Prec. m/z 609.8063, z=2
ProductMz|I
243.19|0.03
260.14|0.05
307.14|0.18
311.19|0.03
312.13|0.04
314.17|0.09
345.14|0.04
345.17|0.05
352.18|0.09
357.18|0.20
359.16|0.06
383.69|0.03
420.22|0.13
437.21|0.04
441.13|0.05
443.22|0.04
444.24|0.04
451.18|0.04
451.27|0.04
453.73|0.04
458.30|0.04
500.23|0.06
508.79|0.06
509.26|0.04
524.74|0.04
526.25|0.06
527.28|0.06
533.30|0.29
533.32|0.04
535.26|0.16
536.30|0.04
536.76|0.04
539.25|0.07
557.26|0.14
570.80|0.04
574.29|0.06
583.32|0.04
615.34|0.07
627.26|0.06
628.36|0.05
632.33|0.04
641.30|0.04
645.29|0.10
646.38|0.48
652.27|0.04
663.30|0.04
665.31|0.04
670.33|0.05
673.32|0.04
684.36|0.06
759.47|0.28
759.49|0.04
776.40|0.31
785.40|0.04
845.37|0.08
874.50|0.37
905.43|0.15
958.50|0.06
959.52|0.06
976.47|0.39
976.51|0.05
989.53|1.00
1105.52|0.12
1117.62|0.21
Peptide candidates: {"IEAELQDIC[+57.0215]K": "99%"}
Modifications: carbamidomethylation on C9 | Chemical formula: C51H87N13O19S | Calculated mass: 1217.5962 Da | Precursor mass error: +1.5 ppm | Order not fixed by the main ion series: C9-K10
Explained peaks: 307.14 = y2 | 314.17 = b3 | 420.22 = y3 | 443.22 = b4 | 535.26 = y4 | 645.29 = y5-H2O | 663.30 = y5 | 684.36 = b6 | 776.40 = y6 | 905.43 = y7 | 976.47 = y8 | 1105.52 = y9

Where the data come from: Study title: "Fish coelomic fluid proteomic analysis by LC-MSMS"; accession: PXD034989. Digest: trypsin. What were the spectra measured on? timsTOF Pro.